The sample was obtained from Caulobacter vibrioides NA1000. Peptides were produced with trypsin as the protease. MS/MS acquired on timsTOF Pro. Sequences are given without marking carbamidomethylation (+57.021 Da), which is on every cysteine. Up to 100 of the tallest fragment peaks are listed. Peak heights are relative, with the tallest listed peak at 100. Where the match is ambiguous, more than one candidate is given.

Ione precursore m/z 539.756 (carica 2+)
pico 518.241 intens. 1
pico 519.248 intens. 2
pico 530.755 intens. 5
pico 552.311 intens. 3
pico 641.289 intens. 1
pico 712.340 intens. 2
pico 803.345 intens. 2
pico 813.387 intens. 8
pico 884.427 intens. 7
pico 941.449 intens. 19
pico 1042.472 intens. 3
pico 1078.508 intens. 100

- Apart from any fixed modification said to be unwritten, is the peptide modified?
  The answer is no.

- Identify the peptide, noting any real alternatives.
  HGATCLYTR (confidence 0.99)

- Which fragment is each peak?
  552.311 y4, 712.340 y5 +C, 813.387 y6 +T, 884.427 y7 +A, 941.449 y8 +G, 803.345 b7, 530.755 precursor-H2O^2, 1078.508 precursor

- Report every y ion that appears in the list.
  y4, y5, y6, y7 and y8.

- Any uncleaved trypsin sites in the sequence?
  No missed sites.

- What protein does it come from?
  Uncharacterized protein (CCNA_01505, A0A0H3C6S9), residues 65 to 73.